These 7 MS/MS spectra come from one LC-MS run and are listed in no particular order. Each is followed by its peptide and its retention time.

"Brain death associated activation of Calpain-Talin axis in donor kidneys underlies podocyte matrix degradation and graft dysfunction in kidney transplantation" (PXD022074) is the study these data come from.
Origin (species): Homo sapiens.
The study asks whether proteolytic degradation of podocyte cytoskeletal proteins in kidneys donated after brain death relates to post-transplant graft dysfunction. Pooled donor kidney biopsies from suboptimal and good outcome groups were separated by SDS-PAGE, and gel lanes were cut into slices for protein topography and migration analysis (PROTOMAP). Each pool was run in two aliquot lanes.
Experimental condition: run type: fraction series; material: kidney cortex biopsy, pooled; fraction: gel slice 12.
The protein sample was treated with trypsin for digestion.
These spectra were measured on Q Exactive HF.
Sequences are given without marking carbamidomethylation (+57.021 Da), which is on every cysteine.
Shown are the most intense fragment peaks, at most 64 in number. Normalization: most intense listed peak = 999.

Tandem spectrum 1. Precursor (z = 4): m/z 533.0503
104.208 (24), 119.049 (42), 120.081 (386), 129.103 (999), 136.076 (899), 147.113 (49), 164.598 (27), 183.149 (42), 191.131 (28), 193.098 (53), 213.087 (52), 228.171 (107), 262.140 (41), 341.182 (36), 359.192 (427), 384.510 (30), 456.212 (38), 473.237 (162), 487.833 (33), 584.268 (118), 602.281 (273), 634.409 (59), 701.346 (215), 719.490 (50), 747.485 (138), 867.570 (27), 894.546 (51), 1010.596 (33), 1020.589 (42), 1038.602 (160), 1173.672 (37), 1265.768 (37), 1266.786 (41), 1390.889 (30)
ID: VKPIRPIGIFSGYVENPDK [99%]
Ion assignments:
104.208 24 n/a
119.049 42 n/a
120.081 386 imm(F)
129.103 999 y1-H2O
136.076 899 imm(Y)
147.113 49 y1
164.598 27 n/a
183.149 42 n/a
191.131 28 n/a
193.098 53 n/a
213.087 52 internal-PD
228.171 107 b2
262.140 41 y2
341.182 36 y3-H2O
359.192 427 y3
384.510 30 n/a
456.212 38 y4-NH3
473.237 162 y4
487.833 33 b9++
584.268 118 y5-H2O
602.281 273 y5
634.409 59 n/a
701.346 215 y6
719.490 50 n/a
747.485 138 n/a
867.570 27 n/a
894.546 51 n/a
1010.596 33 n/a
1020.589 42 n/a
1038.602 160 n/a
1173.672 37 n/a
1265.768 37 b12
1266.786 41 n/a
1390.889 30 n/a
Recorded at 52.7 min

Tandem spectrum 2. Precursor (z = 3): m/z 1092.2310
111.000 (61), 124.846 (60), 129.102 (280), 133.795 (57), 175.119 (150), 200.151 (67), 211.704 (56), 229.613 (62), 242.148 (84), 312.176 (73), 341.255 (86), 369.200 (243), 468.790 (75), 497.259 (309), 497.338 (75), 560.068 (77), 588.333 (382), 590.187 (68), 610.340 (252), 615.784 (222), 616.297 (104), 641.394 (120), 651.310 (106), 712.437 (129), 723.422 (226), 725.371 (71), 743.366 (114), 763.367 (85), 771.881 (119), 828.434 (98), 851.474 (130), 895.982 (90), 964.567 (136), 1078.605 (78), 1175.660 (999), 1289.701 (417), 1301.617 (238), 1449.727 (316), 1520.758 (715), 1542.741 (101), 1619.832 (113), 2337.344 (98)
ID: KLVNSVAGCADDALAGLVACNPNLQLLQGHR [99%]
Ion assignments:
111.000 61 n/a
124.846 60 n/a
129.102 280 n/a
133.795 57 n/a
175.119 150 y1
200.151 67 n/a
211.704 56 n/a
229.613 62 n/a
242.148 84 internal-LQ
312.176 73 y2
341.255 86 b3
369.200 243 y3
468.790 75 n/a
497.259 309 y4
497.338 75 n/a
560.068 77 n/a
588.333 382 y10++
590.187 68 n/a
610.340 252 y5
615.784 222 b12++
616.297 104 n/a
641.394 120 b6
651.310 106 b13++
712.437 129 b7
723.422 226 y6
725.371 71 y12++
743.366 114 b15++
763.367 85 b16-NH3++
771.881 119 b16++
828.434 98 b17++
851.474 130 y7
895.982 90 n/a
964.567 136 y8
1078.605 78 y9
1175.660 999 y10
1289.701 417 y11
1301.617 238 b13
1449.727 316 y12
1520.758 715 y13
1542.741 101 b16
1619.832 113 y14
2337.344 98 n/a
Recorded at 64.4 min

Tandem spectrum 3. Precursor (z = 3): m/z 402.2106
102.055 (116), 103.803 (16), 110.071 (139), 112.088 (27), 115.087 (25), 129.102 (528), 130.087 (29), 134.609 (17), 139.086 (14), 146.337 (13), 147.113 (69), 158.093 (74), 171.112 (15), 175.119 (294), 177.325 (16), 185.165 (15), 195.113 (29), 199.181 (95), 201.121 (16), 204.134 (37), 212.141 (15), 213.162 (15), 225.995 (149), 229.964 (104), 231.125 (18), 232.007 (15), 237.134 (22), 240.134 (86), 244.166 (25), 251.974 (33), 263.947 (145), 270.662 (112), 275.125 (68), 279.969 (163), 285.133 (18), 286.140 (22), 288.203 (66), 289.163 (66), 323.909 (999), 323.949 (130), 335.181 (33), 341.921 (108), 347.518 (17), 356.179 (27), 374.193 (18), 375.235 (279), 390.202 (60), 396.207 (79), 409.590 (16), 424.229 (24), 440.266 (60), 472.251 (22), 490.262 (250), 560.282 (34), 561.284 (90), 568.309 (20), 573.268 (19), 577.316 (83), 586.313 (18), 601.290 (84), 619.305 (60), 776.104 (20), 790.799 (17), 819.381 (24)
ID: EKKEAEDSLR [99%]
Ion assignments:
102.055 116 a1
103.803 16 n/a
110.071 139 n/a
112.088 27 imm(R-NH3)
115.087 25 n/a
129.102 528 n/a
130.087 29 n/a
134.609 17 n/a
139.086 14 n/a
146.337 13 n/a
147.113 69 n/a
158.093 74 y1-NH3
171.112 15 n/a
175.119 294 y1
177.325 16 n/a
185.165 15 n/a
195.113 29 n/a
199.181 95 n/a
201.121 16 n/a
204.134 37 n/a
212.141 15 n/a
213.162 15 n/a
225.995 149 n/a
229.964 104 n/a
231.125 18 n/a
232.007 15 n/a
237.134 22 n/a
240.134 86 b2-H2O
244.166 25 n/a
251.974 33 n/a
263.947 145 n/a
270.662 112 n/a
275.125 68 n/a
279.969 163 n/a
285.133 18 n/a
286.140 22 n/a
288.203 66 y2
289.163 66 n/a
323.909 999 n/a
323.949 130 n/a
335.181 33 n/a
341.921 108 n/a
347.518 17 n/a
356.179 27 n/a
374.193 18 n/a
375.235 279 y3
390.202 60 n/a
396.207 79 p-H2O+++
409.590 16 n/a
424.229 24 n/a
440.266 60 n/a
472.251 22 y4-H2O
490.262 250 y4
560.282 34 n/a
561.284 90 n/a
568.309 20 b5-H2O
573.268 19 n/a
577.316 83 n/a
586.313 18 b5
601.290 84 y5-H2O
619.305 60 y5
776.104 20 n/a
790.799 17 n/a
819.381 24 y7
Recorded at 20.3 min

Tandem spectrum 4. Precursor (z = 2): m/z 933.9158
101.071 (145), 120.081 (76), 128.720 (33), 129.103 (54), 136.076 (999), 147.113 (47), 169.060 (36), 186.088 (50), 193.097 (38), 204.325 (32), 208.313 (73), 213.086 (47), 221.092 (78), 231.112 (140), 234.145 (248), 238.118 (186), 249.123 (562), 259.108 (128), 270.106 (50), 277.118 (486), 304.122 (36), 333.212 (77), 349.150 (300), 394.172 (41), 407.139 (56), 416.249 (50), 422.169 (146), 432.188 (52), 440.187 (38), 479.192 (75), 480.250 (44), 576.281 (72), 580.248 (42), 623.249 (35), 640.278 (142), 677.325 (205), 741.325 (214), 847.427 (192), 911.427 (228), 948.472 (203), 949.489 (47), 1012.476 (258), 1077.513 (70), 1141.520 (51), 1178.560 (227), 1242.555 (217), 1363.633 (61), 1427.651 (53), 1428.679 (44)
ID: EFYGQTETGLTCM(+15.99)VSK [99%]
Ion assignments:
101.071 145 imm(Q)
120.081 76 imm(F)
128.720 33 n/a
129.103 54 y1-H2O
136.076 999 imm(Y)
147.113 47 y1
169.060 36 n/a
186.088 50 internal-GQ
193.097 38 internal-YG-CO
204.325 32 n/a
208.313 73 n/a
213.086 47 n/a
221.092 78 internal-YG
231.112 140 n/a
234.145 248 y2
238.118 186 n/a
249.123 562 a2
259.108 128 b2-H2O
270.106 50 n/a
277.118 486 b2
304.122 36 n/a
333.212 77 y3
349.150 300 internal-YGQ
394.172 41 n/a
407.139 56 internal-CM(+15.99)V
416.249 50 y4-CH4SO
422.169 146 b3-H2O
432.188 52 internal-GLTC
440.187 38 b3
479.192 75 b4-H2O
480.250 44 y4
576.281 72 y5-CH4SO
580.248 42 n/a
623.249 35 y5-NH3
640.278 142 y5
677.325 205 y6-CH4SO
741.325 214 y6
847.427 192 y8-CH4SO
911.427 228 y8
948.472 203 n/a
949.489 47 n/a
1012.476 258 y9
1077.513 70 n/a
1141.520 51 y10
1178.560 227 n/a
1242.555 217 y11
1363.633 61 n/a
1427.651 53 y13
1428.679 44 n/a
Recorded at 44.2 min

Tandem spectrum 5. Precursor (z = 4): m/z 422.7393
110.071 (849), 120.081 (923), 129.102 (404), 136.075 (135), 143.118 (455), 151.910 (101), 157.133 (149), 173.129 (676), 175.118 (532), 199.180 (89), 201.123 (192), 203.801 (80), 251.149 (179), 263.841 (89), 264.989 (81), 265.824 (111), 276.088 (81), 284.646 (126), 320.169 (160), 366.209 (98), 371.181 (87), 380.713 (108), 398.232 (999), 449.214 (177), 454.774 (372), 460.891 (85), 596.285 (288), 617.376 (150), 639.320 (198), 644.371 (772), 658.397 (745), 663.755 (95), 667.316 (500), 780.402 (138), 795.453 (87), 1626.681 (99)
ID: YREFAILHQNLKR [99%]
Ion assignments:
110.071 849 imm(H)
120.081 923 imm(F)
129.102 404 n/a
136.075 135 imm(Y)
143.118 455 n/a
151.910 101 n/a
157.133 149 n/a
173.129 676 n/a
175.118 532 y1
199.180 89 n/a
201.123 192 n/a
203.801 80 n/a
251.149 179 internal-LH
263.841 89 n/a
264.989 81 n/a
265.824 111 y6+++
276.088 81 n/a
284.646 126 n/a
320.169 160 b2
366.209 98 n/a
371.181 87 n/a
380.713 108 n/a
398.232 999 y6++
449.214 177 b3
454.774 372 y7++
460.891 85 n/a
596.285 288 b4
617.376 150 n/a
639.320 198 a5
644.371 772 n/a
658.397 745 y5
663.755 95 n/a
667.316 500 b5
780.402 138 b6
795.453 87 y6
1626.681 99 n/a
Recorded at 44.0 min

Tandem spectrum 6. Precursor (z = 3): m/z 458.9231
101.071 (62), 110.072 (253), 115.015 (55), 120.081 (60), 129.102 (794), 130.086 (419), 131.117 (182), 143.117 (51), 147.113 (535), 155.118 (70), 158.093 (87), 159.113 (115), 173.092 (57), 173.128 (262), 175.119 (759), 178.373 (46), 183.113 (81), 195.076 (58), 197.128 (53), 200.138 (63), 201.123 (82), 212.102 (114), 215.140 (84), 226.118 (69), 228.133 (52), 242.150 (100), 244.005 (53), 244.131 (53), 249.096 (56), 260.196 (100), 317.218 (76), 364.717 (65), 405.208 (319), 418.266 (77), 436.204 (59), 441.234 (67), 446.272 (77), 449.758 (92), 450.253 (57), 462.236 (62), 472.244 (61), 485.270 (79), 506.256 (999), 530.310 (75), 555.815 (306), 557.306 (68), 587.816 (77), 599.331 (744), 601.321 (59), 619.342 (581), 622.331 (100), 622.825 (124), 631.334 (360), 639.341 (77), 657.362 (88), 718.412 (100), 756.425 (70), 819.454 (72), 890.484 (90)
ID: LQDKATVLTTER [99%]
Ion assignments:
101.071 62 imm(Q)
110.072 253 n/a
115.015 55 n/a
120.081 60 n/a
129.102 794 n/a
130.086 419 n/a
131.117 182 n/a
143.117 51 n/a
147.113 535 n/a
155.118 70 n/a
158.093 87 y1-NH3
159.113 115 n/a
173.092 57 internal-AT
173.128 262 internal-TV-CO
175.119 759 y1
178.373 46 n/a
183.113 81 internal-TV-H2O
195.076 58 n/a
197.128 53 internal-LT-H2O
200.138 63 internal-KA
201.123 82 internal-TV
212.102 114 n/a
215.140 84 internal-LT
226.118 69 n/a
228.133 52 n/a
242.150 100 b2
244.005 53 n/a
244.131 53 internal-DK
249.096 56 n/a
260.196 100 n/a
317.218 76 n/a
364.717 65 n/a
405.208 319 y3
418.266 77 n/a
436.204 59 n/a
441.234 67 n/a
446.272 77 n/a
449.758 92 n/a
450.253 57 n/a
462.236 62 n/a
472.244 61 n/a
485.270 79 b4
506.256 999 y4
530.310 75 n/a
555.815 306 n/a
557.306 68 n/a
587.816 77 n/a
599.331 744 n/a
601.321 59 y5-H2O
619.342 581 y5
622.331 100 y11-H2O++
622.825 124 y11-NH3++
631.334 360 y11++
639.341 77 b6-H2O
657.362 88 b6
718.412 100 y6
756.425 70 b7
819.454 72 y7
890.484 90 y8
Recorded at 29.8 min

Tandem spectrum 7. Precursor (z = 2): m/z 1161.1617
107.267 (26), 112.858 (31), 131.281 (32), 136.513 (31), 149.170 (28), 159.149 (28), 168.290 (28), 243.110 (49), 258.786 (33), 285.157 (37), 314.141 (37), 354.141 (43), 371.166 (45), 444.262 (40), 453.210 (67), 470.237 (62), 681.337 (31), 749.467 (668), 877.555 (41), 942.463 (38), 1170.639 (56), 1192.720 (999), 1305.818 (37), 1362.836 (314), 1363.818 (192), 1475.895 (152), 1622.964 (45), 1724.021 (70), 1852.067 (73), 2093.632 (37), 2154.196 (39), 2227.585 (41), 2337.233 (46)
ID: GANAGVQTFLGIPFAKPPLGPLR [99%]
Ion assignments:
107.267 26 n/a
112.858 31 n/a
131.281 32 n/a
136.513 31 n/a
149.170 28 n/a
159.149 28 n/a
168.290 28 n/a
243.110 49 b3
258.786 33 n/a
285.157 37 internal-GVQ
314.141 37 b4
354.141 43 b5-NH3
371.166 45 b5
444.262 40 internal-PFAK
453.210 67 b6-NH3
470.237 62 b6
681.337 31 b8-H2O
749.467 668 y7
877.555 41 y8
942.463 38 b10-NH3
1170.639 56 n/a
1192.720 999 y11
1305.818 37 y12
1362.836 314 y13
1363.818 192 n/a
1475.895 152 y14
1622.964 45 y15
1724.021 70 y16
1852.067 73 y17
2093.632 37 n/a
2154.196 39 n/a
2227.585 41 n/a
2337.233 46 n/a
Recorded at 67.7 min